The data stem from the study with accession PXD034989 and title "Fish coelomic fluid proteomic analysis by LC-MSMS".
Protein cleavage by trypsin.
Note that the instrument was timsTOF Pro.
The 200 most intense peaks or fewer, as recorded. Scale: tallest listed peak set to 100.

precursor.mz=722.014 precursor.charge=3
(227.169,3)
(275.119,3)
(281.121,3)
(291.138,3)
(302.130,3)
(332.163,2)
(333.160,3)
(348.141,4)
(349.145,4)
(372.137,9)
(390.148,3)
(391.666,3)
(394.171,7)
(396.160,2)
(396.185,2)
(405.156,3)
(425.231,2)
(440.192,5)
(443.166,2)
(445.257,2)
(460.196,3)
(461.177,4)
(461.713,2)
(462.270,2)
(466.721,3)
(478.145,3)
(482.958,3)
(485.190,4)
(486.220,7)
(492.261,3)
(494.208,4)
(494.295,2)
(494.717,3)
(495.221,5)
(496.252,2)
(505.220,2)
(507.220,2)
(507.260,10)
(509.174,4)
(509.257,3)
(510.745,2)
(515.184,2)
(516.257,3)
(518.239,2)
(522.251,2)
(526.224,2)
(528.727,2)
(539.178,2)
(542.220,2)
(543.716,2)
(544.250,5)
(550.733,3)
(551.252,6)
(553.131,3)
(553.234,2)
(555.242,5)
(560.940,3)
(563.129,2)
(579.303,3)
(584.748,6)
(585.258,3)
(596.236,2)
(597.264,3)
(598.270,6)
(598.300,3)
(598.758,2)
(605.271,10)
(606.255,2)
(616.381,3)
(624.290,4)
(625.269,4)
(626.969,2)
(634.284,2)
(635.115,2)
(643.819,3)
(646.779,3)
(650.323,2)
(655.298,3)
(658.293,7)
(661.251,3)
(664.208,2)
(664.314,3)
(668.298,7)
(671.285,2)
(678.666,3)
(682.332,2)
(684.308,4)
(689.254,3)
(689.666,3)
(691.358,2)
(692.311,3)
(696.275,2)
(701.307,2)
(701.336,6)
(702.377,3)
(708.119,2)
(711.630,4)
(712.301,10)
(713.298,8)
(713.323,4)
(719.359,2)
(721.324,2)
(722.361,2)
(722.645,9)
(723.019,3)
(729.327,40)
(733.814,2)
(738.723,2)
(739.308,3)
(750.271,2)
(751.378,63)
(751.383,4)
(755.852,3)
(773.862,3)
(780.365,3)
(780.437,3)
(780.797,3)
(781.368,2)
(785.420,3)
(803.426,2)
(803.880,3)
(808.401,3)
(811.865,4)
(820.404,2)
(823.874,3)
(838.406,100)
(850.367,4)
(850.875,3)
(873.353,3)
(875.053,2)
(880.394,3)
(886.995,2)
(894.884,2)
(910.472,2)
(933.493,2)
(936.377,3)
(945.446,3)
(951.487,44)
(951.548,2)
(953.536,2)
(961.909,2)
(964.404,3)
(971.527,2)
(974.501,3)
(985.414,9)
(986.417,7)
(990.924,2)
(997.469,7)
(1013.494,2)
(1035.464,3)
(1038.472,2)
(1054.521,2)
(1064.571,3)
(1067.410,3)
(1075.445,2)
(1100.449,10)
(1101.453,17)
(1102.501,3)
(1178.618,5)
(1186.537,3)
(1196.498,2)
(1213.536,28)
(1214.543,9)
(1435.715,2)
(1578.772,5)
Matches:
1. DKWNNAPC[+57.0215]NIISPFLC[+57.0215]SK (confident)
Matched intensity: 42%
Bond coverage: 11 of 17
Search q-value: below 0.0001
Protein match: Galactose-specific lectin nattectin-like (LOC116046602, A0A8C9ZAZ8)
Residues: 198-215
Observed mass: 2163.020 Da
Order not fixed by the main ion series: D1-N4, P7-C8, C16-K18
Ions assigned:
m/z 838.406: y7
m/z 951.487: y8
m/z 729.327: b6
m/z 1213.536: b10
m/z 605.271: internal-PFLC[+57.0215]S
m/z 712.301: b6-NH3
m/z 1100.449: b9
m/z 507.260: y4
m/z 1214.543: b10 M+1
m/z 713.298: b6-NH3 M+1
m/z 394.171: y3
m/z 658.293: b5
m/z 598.270: b10-H2O^2
m/z 701.336: a6
m/z 1178.618: y10
m/z 544.250: b4
m/z 485.190: b8-NH3^2
m/z 751.383: y6
m/z 598.300: internal-PC[+57.0215]NII
m/z 1064.571: y9
m/z 755.852: b13^2
m/z 516.257: a4
m/z 655.298: b11-NH3^2
m/z 550.733: b9^2
m/z 1196.498: b10-NH3
m/z 542.220: b9-NH3^2
m/z 1435.715: y12
m/z 518.239: internal-PFLC[+57.0215]
m/z 820.404: y7-H2O
m/z 598.758: b10-NH3^2
m/z 933.493: y8-H2O
m/z 443.166: internal-NAPC[+57.0215]